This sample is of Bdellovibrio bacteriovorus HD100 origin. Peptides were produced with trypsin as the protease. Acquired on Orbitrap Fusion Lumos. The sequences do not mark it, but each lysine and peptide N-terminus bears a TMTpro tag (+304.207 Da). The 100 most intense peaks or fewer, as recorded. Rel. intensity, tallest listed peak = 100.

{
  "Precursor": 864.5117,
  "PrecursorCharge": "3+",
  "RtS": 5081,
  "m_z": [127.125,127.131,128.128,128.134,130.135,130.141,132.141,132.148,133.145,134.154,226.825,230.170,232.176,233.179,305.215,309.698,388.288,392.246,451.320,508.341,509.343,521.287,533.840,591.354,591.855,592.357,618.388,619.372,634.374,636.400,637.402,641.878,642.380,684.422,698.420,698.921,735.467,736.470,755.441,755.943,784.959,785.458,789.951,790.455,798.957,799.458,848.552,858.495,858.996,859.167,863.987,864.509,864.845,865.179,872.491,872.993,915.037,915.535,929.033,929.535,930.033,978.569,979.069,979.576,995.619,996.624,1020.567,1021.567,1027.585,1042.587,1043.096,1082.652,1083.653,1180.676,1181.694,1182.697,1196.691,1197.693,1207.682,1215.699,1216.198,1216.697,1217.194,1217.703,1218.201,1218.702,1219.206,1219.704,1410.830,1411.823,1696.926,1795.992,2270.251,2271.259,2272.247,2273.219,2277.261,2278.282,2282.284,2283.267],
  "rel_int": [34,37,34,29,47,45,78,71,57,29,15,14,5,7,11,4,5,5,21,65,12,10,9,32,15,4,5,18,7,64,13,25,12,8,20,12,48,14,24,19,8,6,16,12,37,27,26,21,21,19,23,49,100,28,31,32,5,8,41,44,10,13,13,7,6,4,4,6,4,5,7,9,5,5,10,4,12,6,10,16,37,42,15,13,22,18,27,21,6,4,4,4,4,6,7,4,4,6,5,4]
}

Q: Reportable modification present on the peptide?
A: No reportable modification.

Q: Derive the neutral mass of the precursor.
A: Evaluating 3 × (m/z − 1.00728) gives 2590.513 Da.

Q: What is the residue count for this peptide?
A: 15 residues long.

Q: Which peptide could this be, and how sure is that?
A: SEIKDTINSFLVQGK
Chance of being right: 0.99

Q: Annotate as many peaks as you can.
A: 127.125 is tag reporter; 127.131 is tag reporter; 128.128 is tag reporter; 128.134 is tag reporter; 130.135 is tag reporter; 130.141 is tag reporter; 132.141 is tag reporter; 132.148 is tag reporter; 133.145 is tag reporter; 134.154 is tag reporter; 305.215 is tag ion; 392.246 is b1; 451.320 is y1; 508.341 is y2; 509.343 is y2 13C; 521.287 is b2; 533.840 is b4^2+; 591.354 is b5^2+; 591.855 is b5^2+ 13C; 592.357 is b5^2+ 13C2; 618.388 is y3-H2O; 619.372 is y3-NH3; 634.374 is b3; 636.400 is y3; 637.402 is y3 13C; 641.878 is b6^2+; 642.380 is b6^2+ 13C; 698.420 is b7^2+; 698.921 is b7^2+ 13C; 735.467 is y4; 736.470 is y4 13C; 755.441 is b8^2+; 755.943 is b8^2+ 13C; 789.951 is b9-H2O^2+; 790.455 is b9-H2O^2+ 13C; 798.957 is b9^2+; 799.458 is b9^2+ 13C; 848.552 is y5; 864.509 is precursor^3+; 864.845 is precursor^3+ 13C; 865.179 is precursor^3+ 13C2; 872.491 is b10^2+; 872.993 is b10^2+ 13C; 929.033 is b11^2+; 929.535 is b11^2+ 13C; 930.033 is b11^2+ 13C2; 978.569 is b12^2+; 979.069 is b12^2+ 13C; 979.576 is b12^2+ 13C2; 995.619 is y6; 996.624 is y6 13C; 1042.587 is b13^2+; 1043.096 is b13^2+ 13C; 1082.652 is y7; 1083.653 is y7 13C; 1181.694 is b5; 1182.697 is b5 13C; 1196.691 is y8; 1197.693 is y8 13C; 1410.830 is y10; 1411.823 is y10 13C

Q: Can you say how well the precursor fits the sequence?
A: Theory gives m/z 864.5123; the error is then -0.7 ppm.

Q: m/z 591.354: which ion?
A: The peak at m/z 591.354 comes from b5^2+, that is, the first 5 residues (SEIKD), charge 2+.

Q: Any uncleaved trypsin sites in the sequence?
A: Missed cleavage count: 1; located after K4.